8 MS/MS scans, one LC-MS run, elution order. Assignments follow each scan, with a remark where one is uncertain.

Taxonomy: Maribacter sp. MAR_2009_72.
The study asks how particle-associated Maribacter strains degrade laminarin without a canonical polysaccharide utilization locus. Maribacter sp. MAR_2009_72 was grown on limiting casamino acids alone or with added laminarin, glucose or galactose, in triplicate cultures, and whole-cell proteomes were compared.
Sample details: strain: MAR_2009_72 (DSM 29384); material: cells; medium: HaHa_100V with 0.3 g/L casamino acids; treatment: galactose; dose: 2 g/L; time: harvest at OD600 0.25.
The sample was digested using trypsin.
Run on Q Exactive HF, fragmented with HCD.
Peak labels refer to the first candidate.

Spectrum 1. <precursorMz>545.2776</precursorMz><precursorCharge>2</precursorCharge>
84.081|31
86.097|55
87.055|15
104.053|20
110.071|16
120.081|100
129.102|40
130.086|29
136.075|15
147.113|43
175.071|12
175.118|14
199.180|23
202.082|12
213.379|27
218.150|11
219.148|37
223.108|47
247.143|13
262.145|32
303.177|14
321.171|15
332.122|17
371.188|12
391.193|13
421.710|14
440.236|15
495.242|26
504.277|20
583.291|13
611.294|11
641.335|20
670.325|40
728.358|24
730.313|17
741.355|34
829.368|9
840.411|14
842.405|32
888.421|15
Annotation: 175.118 = y1 +R; 391.193 = y3 +ES; 504.277 = y4 +L; 641.335 = y5 +H; 321.171 = y5++; 842.405 = y7 +NS; 421.710 = y7++; 495.242 = y8++ +F; 247.143 = b2 +VF; 219.148 = a2; 202.082 = int(NS); 86.097 = imm. L/I; 87.055 = imm. N; 110.071 = imm. H; 120.081 = imm. F
Candidate: VFNSHLESR as its M+1 isotope (near certain, 99%)
Modified residues: none
Calculated monoisotopic mass: 1087.5411 Da

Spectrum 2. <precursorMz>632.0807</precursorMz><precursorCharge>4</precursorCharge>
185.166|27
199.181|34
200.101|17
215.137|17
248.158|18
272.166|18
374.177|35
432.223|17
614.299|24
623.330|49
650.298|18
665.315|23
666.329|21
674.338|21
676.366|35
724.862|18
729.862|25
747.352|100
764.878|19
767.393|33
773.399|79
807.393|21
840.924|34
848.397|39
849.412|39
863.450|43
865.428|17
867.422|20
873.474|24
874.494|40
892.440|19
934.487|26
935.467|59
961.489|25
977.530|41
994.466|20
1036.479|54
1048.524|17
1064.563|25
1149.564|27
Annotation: 248.158 = y2 +TK; 863.450 = y7; 432.223 = y7++; 934.487 = y8 +A; 674.338 = y12++; 724.862 = y13++ +T; 773.399 = y14++ +P; 873.474 = y16++ +SL; 867.422 = b9; 764.878 = y14-NH3++; 849.412 = b9-H2O; 666.329 = b14-H2O++
Candidate: GNTVHTIGSLPTNGNKAPEFQ(deam)LTK (likely, 80%)

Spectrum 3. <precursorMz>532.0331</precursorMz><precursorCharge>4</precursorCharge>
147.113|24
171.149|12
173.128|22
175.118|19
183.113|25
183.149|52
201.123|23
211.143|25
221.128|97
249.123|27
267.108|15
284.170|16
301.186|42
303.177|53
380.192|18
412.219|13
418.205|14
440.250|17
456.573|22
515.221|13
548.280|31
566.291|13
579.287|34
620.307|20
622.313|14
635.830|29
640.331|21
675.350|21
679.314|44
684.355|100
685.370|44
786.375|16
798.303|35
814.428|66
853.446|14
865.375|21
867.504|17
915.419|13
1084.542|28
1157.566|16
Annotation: 147.113 = y1 +K; 284.170 = y2 +H; 1157.566 = y9; 579.287 = y9++; 635.830 = y10++ +L; 684.355 = y11++ +P; 456.573 = y11+++; 675.350 = y11-H2O++; 640.331 = b7-H2O; 201.123 = a2
Candidate: EVAGSITVPLYDDRPVQHK as its M+1 isotope (very likely, 90%)
Modified residues: none
Calculated monoisotopic mass: 2123.1011 Da

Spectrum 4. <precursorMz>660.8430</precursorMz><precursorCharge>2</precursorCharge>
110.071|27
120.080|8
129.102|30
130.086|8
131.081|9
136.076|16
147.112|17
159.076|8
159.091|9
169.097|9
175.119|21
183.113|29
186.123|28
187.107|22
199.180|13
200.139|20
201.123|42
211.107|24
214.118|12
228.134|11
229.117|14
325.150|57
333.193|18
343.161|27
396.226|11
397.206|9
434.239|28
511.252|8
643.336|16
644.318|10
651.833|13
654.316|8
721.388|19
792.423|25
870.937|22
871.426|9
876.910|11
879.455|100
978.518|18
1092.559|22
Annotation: 147.112 = y1 +K; 333.193 = y2 +W; 434.239 = y3 +T; 721.388 = y6 +STV; 792.423 = y7 +A; 879.455 = y8 +S; 978.518 = y9 +V; 1092.559 = y10 +N; 229.117 = b2 +Q(deam)V; 343.161 = b3 +N; 129.102 = y1-H2O; 130.086 = y1-NH3; 211.107 = b2-H2O; 325.150 = b3-H2O; 511.252 = b5-H2O; 201.123 = a2; 651.833 = parent-H2O++; 131.081 = int(SA-CO); 159.076 = int(SA); 169.097 = int(VS-H2O); 186.123 = int(VN-CO); 187.107 = int(VS); 214.118 = int(VN); 159.091 = imm. W
Candidate: Q(deam)VNVSASTVTWK (near certain, 98%)
Modified residues: deamidation on Q1
Calculated monoisotopic mass: 1319.6721 Da

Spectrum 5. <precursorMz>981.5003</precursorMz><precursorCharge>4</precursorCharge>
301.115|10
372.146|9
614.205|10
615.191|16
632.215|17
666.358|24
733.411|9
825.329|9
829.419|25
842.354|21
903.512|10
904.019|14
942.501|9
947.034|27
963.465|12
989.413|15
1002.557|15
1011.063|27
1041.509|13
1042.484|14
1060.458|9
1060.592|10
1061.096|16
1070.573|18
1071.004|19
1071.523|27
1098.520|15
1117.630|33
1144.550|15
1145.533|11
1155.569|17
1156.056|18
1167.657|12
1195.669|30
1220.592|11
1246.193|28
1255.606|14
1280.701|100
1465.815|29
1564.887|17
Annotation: 666.358 = y6; 829.419 = y7 +Y; 942.501 = y8 +L; 1070.573 = y10 +GA; 1280.701 = y12 +PI; 1465.815 = y14 +GK; 733.411 = y14++; 1564.887 = y15 +V; 903.512 = y18++ +GAI; 947.034 = y19++ +S; 1011.063 = y20++ +Q; 1060.592 = y21++ +V; 1117.630 = y22++ +N; 1195.669 = y24++ +GV; 1246.193 = y25++ +T; 632.215 = b6; 842.354 = b8 +PI; 989.413 = b9 +F; 1060.458 = b10 +A; 1002.557 = y20-NH3++; 614.205 = b6-H2O; 615.191 = b6-NH3; 825.329 = b8-NH3; 301.115 = int(GDQ); 904.019 = y18++ isotope; 1061.096 = y21++ isotope
Candidate: TDADDNPIFAGDQATGVNVQSGAIVGKPIGALYGTSFVR as its M+1 isotope (very likely, 90%)
Modified residues: none
Calculated monoisotopic mass: 3920.9545 Da

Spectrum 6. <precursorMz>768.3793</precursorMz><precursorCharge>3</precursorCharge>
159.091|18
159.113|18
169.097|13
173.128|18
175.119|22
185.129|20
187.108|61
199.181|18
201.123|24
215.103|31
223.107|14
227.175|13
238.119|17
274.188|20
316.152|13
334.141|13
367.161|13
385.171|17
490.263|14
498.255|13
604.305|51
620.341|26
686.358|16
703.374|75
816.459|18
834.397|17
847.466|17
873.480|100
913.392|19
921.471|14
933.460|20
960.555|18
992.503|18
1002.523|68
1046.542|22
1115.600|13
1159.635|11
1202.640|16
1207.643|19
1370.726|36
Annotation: 175.119 = y1 +R; 274.188 = y2 +V; 490.263 = y4 +SE; 604.305 = y5 +N; 703.374 = y6 +V; 816.459 = y7 +I; 873.480 = y8 +G; 1002.523 = y9 +E; 1115.600 = y10 +I; 1202.640 = y11 +S; 1370.726 = y13 +PA; 215.103 = b2 +DV; 316.152 = b3 +T; 385.171 = b4-H2O; 913.392 = b8-H2O; 187.108 = a2; 169.097 = int(PA); 173.128 = int(VT-CO); 201.123 = int(VT); 498.255 = int(PASIE)
Candidate: DVTSYTTYPASIEGIVNSEVR as its M+2 isotope (near certain, 99%)
Modified residues: none
Calculated monoisotopic mass: 2300.1172 Da

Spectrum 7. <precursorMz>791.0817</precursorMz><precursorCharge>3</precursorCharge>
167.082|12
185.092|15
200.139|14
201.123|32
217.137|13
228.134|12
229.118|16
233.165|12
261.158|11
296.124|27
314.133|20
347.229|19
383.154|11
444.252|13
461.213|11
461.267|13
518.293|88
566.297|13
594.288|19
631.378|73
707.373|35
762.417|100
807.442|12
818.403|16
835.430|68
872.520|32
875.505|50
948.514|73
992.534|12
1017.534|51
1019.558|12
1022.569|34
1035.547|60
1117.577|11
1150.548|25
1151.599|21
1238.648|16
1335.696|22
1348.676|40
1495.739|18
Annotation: 347.229 = y3 +SLK; 461.267 = y4 +N; 518.293 = y5 +G; 631.378 = y6 +I; 762.417 = y7 +M; 875.505 = y8 +L; 1022.569 = y9 +F; 1238.648 = y11 +SE; 1335.696 = y12 +P; 229.118 = b2 +DL; 594.288 = b5 +LDH; 707.373 = b6 +L; 835.430 = b7 +Q; 948.514 = b8 +I; 1035.547 = b9 +S; 1348.676 = b12 +PSE; 1495.739 = b13 +F; 818.403 = b7-NH3; 1017.534 = b9-H2O; 201.123 = a2; 566.297 = a5; 167.082 = int(SP-H2O); 185.092 = int(SP); 233.165 = int(FL-CO); 261.158 = int(FL); 296.124 = int(PSE-H2O); 314.133 = int(PSE)
Candidate: DLLDHLQISPSEFLMIGNSLK as its M+1 isotope (near certain, 99%)
Modified residues: none
Calculated monoisotopic mass: 2369.2301 Da

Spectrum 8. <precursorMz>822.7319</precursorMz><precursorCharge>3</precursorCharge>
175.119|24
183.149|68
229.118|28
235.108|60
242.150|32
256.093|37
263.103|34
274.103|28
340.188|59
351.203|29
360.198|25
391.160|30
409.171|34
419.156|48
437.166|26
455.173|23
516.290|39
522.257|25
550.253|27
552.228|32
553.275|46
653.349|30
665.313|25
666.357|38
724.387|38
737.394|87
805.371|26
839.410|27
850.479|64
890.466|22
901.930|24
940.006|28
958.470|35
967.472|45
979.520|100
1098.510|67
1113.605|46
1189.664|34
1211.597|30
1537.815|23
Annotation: 175.119 = y1 +R; 360.198 = y3 +AN; 516.290 = y5 +GV; 653.349 = y6 +H; 724.387 = y7 +A; 839.410 = y8 +D; 967.472 = y9 +Q; 1098.510 = y10 +M; 1211.597 = y11 +L; 901.930 = y16++; 958.470 = y17++ +I; 274.103 = b3 +N(deam)GT; 437.166 = b4 +Y; 550.253 = b5 +I; 256.093 = b3-H2O; 419.156 = b4-H2O; 409.171 = a4; 522.257 = a5
Candidate: N(deam)GTYIIDITDFLMQDAHGVANR as its M+1 isotope (very likely, 90%)
Modified residues: deamidation on N1
Calculated monoisotopic mass: 2464.1693 Da